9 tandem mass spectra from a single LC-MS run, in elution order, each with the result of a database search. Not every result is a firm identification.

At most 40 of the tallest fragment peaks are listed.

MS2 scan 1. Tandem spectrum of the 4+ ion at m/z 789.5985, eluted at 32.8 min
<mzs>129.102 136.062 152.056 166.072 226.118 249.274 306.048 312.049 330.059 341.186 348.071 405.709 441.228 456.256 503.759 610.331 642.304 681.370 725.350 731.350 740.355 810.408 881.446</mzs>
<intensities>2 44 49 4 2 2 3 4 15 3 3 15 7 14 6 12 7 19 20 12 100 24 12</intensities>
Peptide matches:
- RVAEPGAEATSSTGEESGS(ph)EHPPAVPM(ox)HNK (very weak, 10%)
- RVAEPGAEATSSTGEES(ph)GSEHPPAVPM(ox)HNK (very weak, 10%)
- RVAEPGAEATSS(ph)TGEESGSEHPPAVPM(ox)HNK (very weak, 10%)
- RVAEPGAEATS(ph)STGEESGSEHPPAVPM(ox)HNK (very weak, 10%)
The peaks do not settle the modification site.
Peak assignments (top candidate): 810.408: b8, 681.370: b7, 405.709: b8 2+, 456.256: b4, 881.446: b9, 610.331: b6, 642.304: y5, 441.228: b9 2+, 503.759: y9 2+, 341.186: b7 2+, 226.118: int PGA, 129.102: y1-H2O

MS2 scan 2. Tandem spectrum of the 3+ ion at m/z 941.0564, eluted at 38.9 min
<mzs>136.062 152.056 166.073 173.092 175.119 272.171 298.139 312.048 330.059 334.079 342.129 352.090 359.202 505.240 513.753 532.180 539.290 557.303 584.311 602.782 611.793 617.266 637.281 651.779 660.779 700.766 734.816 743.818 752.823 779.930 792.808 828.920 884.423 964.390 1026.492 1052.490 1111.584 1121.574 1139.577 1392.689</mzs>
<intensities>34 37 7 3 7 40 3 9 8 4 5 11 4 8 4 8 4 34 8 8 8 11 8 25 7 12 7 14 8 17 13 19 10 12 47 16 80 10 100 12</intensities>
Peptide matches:
- ATASPRPSSGNIPSS(ph)PT(ph)ASGGGS(ph)PTSPR (weak, 55%)
- ATASPRPSSGNIPS(ph)SPT(ph)ASGGGS(ph)PTSPR (very weak, 10%)
- ATASPRPSSGNIPSS(ph)PT(ph)AS(ph)GGGSPTSPR (very weak, 10%)
- ATASPRPSSGNIPSS(ph)PT(ph)ASGGGSPTS(ph)PR (very weak, 5%)
The peaks do not settle the modification site.
Peak assignments (top candidate): 1139.577: b12, 1111.584: a12, 1026.492: b11, 272.171: y2, 557.303: y5, 792.808: y16-H3PO4 2+, 964.390: y10-H2O, 1392.689: b15-H3PO4, 700.766: y14-H3PO4 2+, 617.266: y13-H3PO4 2+, 352.090: int PSS(ph), 1121.574: b12-H2O, 884.423: y10-H3PO4, 505.240: b11-NH3 2+, 584.311: b6, 175.119: y1, 513.753: b11 2+, 539.290: y5-H2O, 359.202: y3, 334.079: int PSS(ph)-H2O, 173.092: b2

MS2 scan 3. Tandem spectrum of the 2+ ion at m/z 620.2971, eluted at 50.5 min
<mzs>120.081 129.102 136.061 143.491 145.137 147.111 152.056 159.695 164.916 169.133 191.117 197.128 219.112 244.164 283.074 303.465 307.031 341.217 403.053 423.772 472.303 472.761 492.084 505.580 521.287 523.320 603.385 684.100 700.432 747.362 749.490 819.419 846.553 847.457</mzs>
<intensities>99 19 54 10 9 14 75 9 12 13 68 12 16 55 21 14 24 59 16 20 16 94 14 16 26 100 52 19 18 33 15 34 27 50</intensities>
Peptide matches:
- KS(ph)PPNASHPPK (weak, 50%)
Peak assignments: 341.217: y3, 244.164: y2, 847.457: y8, 129.102: y1-H2O, 147.111: y1

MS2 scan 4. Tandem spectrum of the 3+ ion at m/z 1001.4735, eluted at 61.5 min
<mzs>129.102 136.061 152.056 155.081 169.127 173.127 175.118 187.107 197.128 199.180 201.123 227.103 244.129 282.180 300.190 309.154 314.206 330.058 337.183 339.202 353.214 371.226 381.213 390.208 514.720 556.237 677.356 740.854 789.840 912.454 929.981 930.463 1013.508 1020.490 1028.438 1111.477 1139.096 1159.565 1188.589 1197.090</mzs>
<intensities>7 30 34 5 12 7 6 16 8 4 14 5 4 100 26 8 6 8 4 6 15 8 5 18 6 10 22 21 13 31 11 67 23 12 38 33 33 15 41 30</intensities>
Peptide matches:
- VSLLGPVTT(ph)PEHQLLKT(ph)PSS(ph)SSLSQR (weak, 40%)
- VSLLGPVT(ph)TPEHQLLKT(ph)PSS(ph)SSLSQR (very weak, 20%)
- VSLLGPVTT(ph)PEHQLLKT(ph)PS(ph)SSSLSQR (very weak, 15%)
- VSLLGPVT(ph)TPEHQLLKT(ph)PS(ph)SSSLSQR (very weak, 5%)
The peaks do not settle the modification site.
Peak assignments (top candidate): 282.180: b3-H2O, 930.463: b9-H2O, 1028.438: y9, 1111.477: y10-H3PO4, 300.190: b3, 677.356: y6, 390.208: y3, 187.107: b2, 201.123: int SL, 556.237: y10-H3PO4 2+, 197.128: int PV, 371.226: int SLLG, 173.127: int SL-CO, 175.118: y1, 314.206: int SLL, 514.720: y9 2+, 227.103: int PE, 155.081: int GP

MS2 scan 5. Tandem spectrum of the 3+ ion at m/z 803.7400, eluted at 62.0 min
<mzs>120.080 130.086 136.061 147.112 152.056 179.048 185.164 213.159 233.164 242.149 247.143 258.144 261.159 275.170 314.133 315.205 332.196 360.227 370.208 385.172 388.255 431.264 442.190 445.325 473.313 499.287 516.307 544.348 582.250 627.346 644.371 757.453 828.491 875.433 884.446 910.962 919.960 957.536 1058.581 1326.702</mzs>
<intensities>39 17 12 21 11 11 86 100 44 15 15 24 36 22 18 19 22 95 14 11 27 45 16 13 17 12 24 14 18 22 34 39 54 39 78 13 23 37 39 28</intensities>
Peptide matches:
- IVFIAPTDQGT(ph)QTEALQQLQK (moderate, 80%)
- IVFIAPT(ph)DQGTQTEALQQLQK (very weak, 20%)
The peaks do not settle the modification site.
Peak assignments (top candidate): 213.159: b2, 360.227: b3, 185.164: a2, 884.446: y16-H3PO4 2+, 828.491: y7, 431.264: int VFIA, 233.164: int FI-CO, 120.080: immonium F, 757.453: y6, 1058.581: y9, 957.536: y8, 261.159: int FI, 644.371: y5, 1326.702: y12-H3PO4, 388.255: y3, 516.307: y4, 258.144: y2-NH3, 919.960: y17-H3PO4 2+, 275.170: y2, 627.346: y5-NH3, 332.196: int FIA, 147.112: y1, 314.133: int PTD, 473.313: b4, 130.086: y1-NH3, 442.190: int PTDQ, 242.149: int LQ, 247.143: int VF, 544.348: b5, 370.208: int LQQ, 499.287: y4-NH3, 385.172: int APTD

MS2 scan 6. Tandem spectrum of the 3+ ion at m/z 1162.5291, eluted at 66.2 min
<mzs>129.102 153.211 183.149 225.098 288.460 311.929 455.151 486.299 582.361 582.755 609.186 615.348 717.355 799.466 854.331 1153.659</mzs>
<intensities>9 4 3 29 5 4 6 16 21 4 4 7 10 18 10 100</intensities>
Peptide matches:
- SHDDGNIDLES(ph)DSFLKFDSEPSAVALELPTR isolated at M+1 (very weak, 20%)
- SHDDGNIDLESDS(ph)FLKFDSEPSAVALELPTR isolated at M+1 (very weak, 20%)
- SHDDGNIDLESDSFLKFDS(ph)EPSAVALELPTR isolated at M+1 (very weak, 20%)
The peaks do not settle the modification site.
Peak assignments (top candidate): 1153.659: y11, 225.098: b2, 799.466: y7, 486.299: y4, 854.331: b8, 615.348: y5, 455.151: b4, 609.186: b6-NH3

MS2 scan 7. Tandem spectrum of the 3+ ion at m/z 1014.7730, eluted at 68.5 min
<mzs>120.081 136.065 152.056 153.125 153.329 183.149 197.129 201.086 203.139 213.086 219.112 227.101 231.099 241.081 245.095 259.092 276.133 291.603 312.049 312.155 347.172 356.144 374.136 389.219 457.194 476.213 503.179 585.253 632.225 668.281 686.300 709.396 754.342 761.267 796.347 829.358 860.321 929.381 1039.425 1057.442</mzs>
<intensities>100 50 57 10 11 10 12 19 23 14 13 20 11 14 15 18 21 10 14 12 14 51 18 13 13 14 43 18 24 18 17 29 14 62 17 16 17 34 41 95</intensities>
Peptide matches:
- PEETQTQDQPM(ox)EEEEVETFAFQAEIA (strong, 90%)
Peak assignments: 120.081: immonium F, 1057.442: b9, 761.267: int PM(ox)EEEE, 356.144: b3, 503.179: int PM(ox)EE, 1039.425: b9-H2O, 929.381: b8, 632.225: int PM(ox)EEE, 203.139: y2, 276.133: int FQ, 227.101: b2, 201.086: int AE, 585.253: b5, 668.281: b6-H2O, 259.092: int EE, 374.136: int PM(ox)E, 796.347: b7-H2O, 686.300: b6, 245.095: int PM(ox), 213.086: int ET-H2O, 476.213: int FQAE, 347.172: int AFQ, 241.081: int EE-H2O, 219.112: int FA, 457.194: b4, 231.099: int ET

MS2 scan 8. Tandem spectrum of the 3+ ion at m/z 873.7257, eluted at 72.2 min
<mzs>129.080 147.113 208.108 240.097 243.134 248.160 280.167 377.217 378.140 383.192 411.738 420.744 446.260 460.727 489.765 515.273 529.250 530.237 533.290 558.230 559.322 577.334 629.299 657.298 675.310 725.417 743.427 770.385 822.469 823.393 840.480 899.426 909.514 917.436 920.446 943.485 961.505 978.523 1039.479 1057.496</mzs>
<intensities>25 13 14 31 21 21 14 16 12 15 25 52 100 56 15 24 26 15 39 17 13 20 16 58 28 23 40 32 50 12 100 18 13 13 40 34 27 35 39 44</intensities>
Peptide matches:
- T(ph)PS(ph)PLVLEGTIEQSSPPLS(ph)PTTK (weak, 50%)
- TPS(ph)PLVLEGTIEQS(ph)SPPLS(ph)PTTK (very weak, 15%)
- TPS(ph)PLVLEGT(ph)IEQSSPPLS(ph)PTTK (very weak, 10%)
- TPS(ph)PLVLEGTIEQSS(ph)PPLS(ph)PTTK (very weak, 5%)
The peaks do not settle the modification site.
Peak assignments (top candidate): 446.260: y4, 657.298: b6-H3PO4, 460.727: y8 2+, 822.469: y8-H3PO4, 1057.496: b10-H3PO4, 920.446: y8, 770.385: b7-H3PO4, 411.738: y8-H3PO4 2+, 725.417: y7-H3PO4, 248.160: y2, 243.134: int LE, 899.426: b8-H3PO4, 558.230: b5-H3PO4, 147.113: y1, 378.140: int S(ph)PL, 823.393: y7

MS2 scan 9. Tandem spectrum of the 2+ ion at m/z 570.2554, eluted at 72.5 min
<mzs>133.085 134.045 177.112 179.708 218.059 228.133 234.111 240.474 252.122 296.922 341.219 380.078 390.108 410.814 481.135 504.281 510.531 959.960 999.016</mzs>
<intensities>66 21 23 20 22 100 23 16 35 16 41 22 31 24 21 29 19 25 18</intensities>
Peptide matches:
- (carb)-ALLYLC(cam)GGDD (weak, 40%)
Peak assignments: 228.133: b2, 341.219: b3, 390.108: int C(cam)GGD, 504.281: b4, 134.045: y1

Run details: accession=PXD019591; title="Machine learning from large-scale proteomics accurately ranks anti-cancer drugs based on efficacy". The sample derives from Homo sapiens. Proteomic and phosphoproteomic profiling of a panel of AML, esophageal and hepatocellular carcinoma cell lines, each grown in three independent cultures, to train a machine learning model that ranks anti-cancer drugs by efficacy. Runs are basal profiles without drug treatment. Sample conditions: material: cancer cell line. Enzyme: trypsin. Instrument used: Q Exactive Plus.